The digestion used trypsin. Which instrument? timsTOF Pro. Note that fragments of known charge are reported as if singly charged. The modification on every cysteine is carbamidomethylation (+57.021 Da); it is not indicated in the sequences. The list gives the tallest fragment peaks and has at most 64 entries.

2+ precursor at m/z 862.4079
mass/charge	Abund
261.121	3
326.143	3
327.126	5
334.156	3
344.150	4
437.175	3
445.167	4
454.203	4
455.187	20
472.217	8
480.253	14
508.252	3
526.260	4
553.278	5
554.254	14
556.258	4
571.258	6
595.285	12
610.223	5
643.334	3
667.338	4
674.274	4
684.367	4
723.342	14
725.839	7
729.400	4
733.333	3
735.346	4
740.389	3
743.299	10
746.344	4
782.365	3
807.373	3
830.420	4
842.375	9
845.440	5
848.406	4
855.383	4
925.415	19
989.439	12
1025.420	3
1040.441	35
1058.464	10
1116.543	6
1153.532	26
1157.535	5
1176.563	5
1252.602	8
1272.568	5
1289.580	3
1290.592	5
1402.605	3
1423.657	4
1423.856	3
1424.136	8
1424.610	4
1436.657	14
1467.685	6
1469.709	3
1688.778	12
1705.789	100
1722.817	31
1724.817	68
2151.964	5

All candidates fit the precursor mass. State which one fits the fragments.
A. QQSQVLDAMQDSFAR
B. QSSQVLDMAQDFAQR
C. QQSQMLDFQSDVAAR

A
Match counts for b and y ions: 11 for A, 1 for B and 4 for C.

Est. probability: 99%
Assignments:
* 326.143 = b3-H2O+
* 327.126 = b3-NH3+
* 344.150 = b3+
* 454.203 = b4-H2O+
* 455.187 = b4-NH3+
* 472.217 = b4+
* 480.253 = y4+
* 553.278 = b5-H2O+
* 554.254 = b5-NH3+
* 595.285 = y5+
* 667.338 = b6-NH3+
* 684.367 = b6+
* 723.342 = y6+
* 725.839 = y13-NH3++
* 782.365 = b7-NH3+
* 925.415 = y8+
* 1040.441 = y9+
* 1153.532 = y10+
* 1252.602 = y11+
* 1467.685 = y13+